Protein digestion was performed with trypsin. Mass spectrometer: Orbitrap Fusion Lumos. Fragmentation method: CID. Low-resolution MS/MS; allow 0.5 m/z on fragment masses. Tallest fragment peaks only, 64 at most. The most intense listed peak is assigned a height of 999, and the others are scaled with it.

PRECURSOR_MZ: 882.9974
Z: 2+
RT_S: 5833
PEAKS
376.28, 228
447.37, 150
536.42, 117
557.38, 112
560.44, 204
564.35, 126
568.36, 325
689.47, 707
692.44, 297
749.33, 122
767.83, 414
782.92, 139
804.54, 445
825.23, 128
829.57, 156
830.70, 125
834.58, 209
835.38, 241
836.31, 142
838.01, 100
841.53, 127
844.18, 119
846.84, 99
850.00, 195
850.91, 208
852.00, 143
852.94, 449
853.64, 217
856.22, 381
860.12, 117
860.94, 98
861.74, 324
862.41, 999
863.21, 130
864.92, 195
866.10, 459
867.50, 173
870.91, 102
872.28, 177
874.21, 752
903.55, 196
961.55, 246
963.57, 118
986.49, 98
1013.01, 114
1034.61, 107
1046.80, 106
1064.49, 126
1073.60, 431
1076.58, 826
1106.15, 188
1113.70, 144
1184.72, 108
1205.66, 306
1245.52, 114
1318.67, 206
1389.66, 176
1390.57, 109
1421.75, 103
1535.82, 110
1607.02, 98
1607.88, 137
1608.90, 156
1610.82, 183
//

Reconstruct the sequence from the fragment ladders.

The neutral mass calculated from the precursor m/z 882.9974 and charge 2+ is 1763.980 Da.

Start at 19.018 (water plus a proton) and follow the y series from the C-terminus:
y1 376.28: +357.26 = K(+229.16)
y2 447.37: +71.09 = A
y3 560.44: +113.07 = L/I
y4 689.47: +129.03 = E
y5 804.54: +115.07 = D
y6 903.55: +99.01 = V
y8 1073.60: +170.05 = possibly A + V, or G + L/I (order not shown)
y ion 1421.75: +348.15 = unidentified residues
End of the y ladder to MH+: 343.24 = N with the terminal +229.16

b series read N-terminus first; origin at a proton (1.007):
b ion 564.35: +563.34 = unidentified residues
b ion 692.44: +128.09 = Q
b ion 749.33: +56.89 = G
b ion 862.41: +113.08 = L/I
b ion 961.55: +99.14 = V
b ion 1076.58: +115.03 = D
b ion 1205.66: +129.08 = E
b ion 1318.67: +113.01 = L/I
b ion 1389.66: +70.99 = A
MH+ minus water minus the last b ion: 357.32 = K(+229.16)

b 564.35 plus y 1421.75 differs from the neutral mass plus two protons by 220.11 = possibly G + Y (order not shown)

Together the steps give [+229.1629]-N{220.11}QGLVDELAK[+229.1629], with each open stretch written as its mass. Mass does not tell L from I, so L stands for either.

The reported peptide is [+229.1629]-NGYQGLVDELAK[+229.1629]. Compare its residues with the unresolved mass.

GY accounts for the 220.11 gap (calc. 220.085).
The whole peptide comes to 1763.982 Da, against 1763.980 measured.

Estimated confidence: 0.99
Matched peaks:
  376.28 y1
  447.37 y2
  536.42 a3
  560.44 y3
  564.35 b3
  689.47 y4
  692.44 b4
  749.33 b5
  804.54 y5
  862.41 b6
  863.21 b6 iso1
  874.21 precursor-H2O^2
  903.55 y6
  961.55 b7
  1073.60 y8
  1076.58 b8
  1184.72 y9-NH3
  1205.66 b9
  1318.67 b10
  1389.66 b11
  1390.57 b11 iso1
  1421.75 y11